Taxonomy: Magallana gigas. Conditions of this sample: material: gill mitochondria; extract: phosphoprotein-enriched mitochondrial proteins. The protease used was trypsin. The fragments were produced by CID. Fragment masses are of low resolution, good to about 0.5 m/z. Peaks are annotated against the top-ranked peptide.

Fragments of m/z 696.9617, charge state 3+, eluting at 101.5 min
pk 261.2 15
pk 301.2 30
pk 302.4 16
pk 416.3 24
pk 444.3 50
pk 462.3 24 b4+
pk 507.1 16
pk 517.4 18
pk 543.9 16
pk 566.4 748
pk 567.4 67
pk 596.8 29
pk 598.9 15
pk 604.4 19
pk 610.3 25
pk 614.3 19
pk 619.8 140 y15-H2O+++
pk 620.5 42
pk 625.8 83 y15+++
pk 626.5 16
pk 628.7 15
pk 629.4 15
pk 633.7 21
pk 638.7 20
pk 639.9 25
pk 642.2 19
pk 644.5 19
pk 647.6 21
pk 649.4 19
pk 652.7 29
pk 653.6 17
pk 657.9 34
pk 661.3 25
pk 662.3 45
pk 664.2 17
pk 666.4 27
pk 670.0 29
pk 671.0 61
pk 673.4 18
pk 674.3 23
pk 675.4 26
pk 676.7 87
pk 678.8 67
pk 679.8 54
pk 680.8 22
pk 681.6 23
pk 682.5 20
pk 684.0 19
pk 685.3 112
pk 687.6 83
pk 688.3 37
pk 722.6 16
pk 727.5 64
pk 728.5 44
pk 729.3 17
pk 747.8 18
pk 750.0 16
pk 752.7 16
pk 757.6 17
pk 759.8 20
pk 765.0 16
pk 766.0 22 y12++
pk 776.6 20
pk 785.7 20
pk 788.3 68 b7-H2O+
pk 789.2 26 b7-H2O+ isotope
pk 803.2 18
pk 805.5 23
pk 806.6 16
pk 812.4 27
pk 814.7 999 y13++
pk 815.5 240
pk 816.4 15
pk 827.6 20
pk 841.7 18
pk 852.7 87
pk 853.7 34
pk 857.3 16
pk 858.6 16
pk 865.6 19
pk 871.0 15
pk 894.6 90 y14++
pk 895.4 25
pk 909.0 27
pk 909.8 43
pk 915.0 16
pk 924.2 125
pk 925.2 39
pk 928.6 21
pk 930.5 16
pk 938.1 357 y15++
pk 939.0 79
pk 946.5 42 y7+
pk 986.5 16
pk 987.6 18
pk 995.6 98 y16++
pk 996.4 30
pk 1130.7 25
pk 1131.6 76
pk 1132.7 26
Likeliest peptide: VDSC[Carbamidomethyl]PSC[Carbamidomethyl]SHLMSGWYFR (confident)
Modifications: carbamidomethylation on C4 and carbamidomethylation on C7; Theoretical neutral mass: 2087.8652 Da; Precursor error: -0.9 ppm; Intensity explained: 35%; Neutral mass: 2087.863 Da; Residues whose order the peaks leave open: S6-L10, M11-R17